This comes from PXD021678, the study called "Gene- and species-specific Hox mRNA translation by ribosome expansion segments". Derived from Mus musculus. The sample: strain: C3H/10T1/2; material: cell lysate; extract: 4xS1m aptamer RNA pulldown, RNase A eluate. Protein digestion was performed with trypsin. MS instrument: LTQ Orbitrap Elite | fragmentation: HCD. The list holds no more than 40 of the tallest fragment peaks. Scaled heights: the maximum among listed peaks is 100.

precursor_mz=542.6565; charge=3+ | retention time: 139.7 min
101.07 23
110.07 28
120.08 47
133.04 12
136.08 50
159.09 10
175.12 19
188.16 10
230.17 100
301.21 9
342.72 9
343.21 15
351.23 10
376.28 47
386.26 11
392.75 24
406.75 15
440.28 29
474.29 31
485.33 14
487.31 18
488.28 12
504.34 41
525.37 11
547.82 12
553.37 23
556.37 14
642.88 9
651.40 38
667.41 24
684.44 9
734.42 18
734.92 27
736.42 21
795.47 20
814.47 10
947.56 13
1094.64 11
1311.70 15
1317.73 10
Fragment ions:
230.17  whole tag
136.08  immonium Y
376.28  y1
120.08  immonium F
504.34  y2
651.40  y3
440.28  b2-NH3
667.41  b4-NH3
101.07  immonium Q
553.37  b3-NH3
795.47  b5-NH3
487.31  y2-NH3
406.75  b5++
488.28  b6++
814.47  y4
342.72  b4++
301.21  b1
Rank 1: [TMT6plex]-ARLNQYFQK[TMT6plex]
Confidence in the match: confident
Modifications: a TMT 6/10/11-plex tag on the N-terminus and a TMT 6/10/11-plex tag on K9 | Molecular formula: C69[13C]8H122N18[15N]2O18 | Theoretical neutral mass: 1624.9455 Da | Precursor mass error: +1.3 ppm | Bonds covered: 6 of 8 | From protein: ATP-dependent RNA helicase A (Dhx9, O70133) | Species: Mus musculus